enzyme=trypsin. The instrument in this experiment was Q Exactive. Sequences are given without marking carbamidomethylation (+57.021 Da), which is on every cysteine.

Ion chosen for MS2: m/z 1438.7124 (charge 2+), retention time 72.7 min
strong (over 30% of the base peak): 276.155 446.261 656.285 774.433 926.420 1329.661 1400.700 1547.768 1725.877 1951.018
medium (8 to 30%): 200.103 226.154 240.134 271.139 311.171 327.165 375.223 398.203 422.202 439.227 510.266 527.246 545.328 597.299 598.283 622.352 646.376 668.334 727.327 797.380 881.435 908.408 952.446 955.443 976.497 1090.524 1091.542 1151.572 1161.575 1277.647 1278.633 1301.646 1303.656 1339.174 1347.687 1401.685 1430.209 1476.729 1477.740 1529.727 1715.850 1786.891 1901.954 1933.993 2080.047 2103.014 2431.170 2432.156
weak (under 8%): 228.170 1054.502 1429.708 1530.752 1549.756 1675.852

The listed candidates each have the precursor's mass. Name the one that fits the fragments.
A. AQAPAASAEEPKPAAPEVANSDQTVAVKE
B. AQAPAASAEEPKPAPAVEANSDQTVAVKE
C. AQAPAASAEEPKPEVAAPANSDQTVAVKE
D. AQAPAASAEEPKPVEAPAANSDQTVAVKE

D: AQAPAASAEEPKPVEAPAANSDQTVAVKE. Match counts for b and y ions: 27 for A, 27 for B, 31 for C and 33 for D.

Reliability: confident
Explained peaks: 276.155 -> y2 +KE | 375.223 -> y3 +V | 446.261 -> y4 +A | 545.328 -> y5 +V | 646.376 -> y6 +T | 774.433 -> y7 +Q | 976.497 -> y9 +SD | 1090.524 -> y10 +N | 1161.575 -> y11 +A | 1329.661 -> y13 +PA | 1400.700 -> y14 +A | 1529.727 -> y15 +E | 1725.877 -> y17 +PV | 1951.018 -> y19 +PK | 2080.047 -> y20 +E | 1303.656 -> y26^2+ | 1339.174 -> y27^2+ +A | 200.103 -> b2 +AQ | 271.139 -> b3 +A | 439.227 -> b5 +PA | 510.266 -> b6 +A | 597.299 -> b7 +S | 668.334 -> b8 +A | 797.380 -> b9 +E | 926.420 -> b10 +E | 1151.572 -> b12 +PK | 1347.687 -> b14 +PV | 1476.729 -> b15 +E | 1547.768 -> b16 +A | 1715.850 -> b18 +PA | 1786.891 -> b19 +A | 2103.014 -> b22 +NSD | 2431.170 -> b25 +QTV | 1933.993 -> y19-NH3 | 422.202 -> b5-NH3 | 908.408 -> b10-H2O | 1530.752 -> b16-NH3 | 1429.708 -> parent-H2O^2+ | 1430.209 -> parent-NH3^2+ | 226.154 -> internal PK | 228.170 -> internal VK | 240.134 -> internal APA | 311.171 -> internal APAA | 327.165 -> internal PAAS | 398.203 -> internal PAASA | 527.246 -> internal PAASAE | 622.352 -> internal PKPVEA | 1477.740 -> b15 iso1 | 2432.156 -> b25 iso1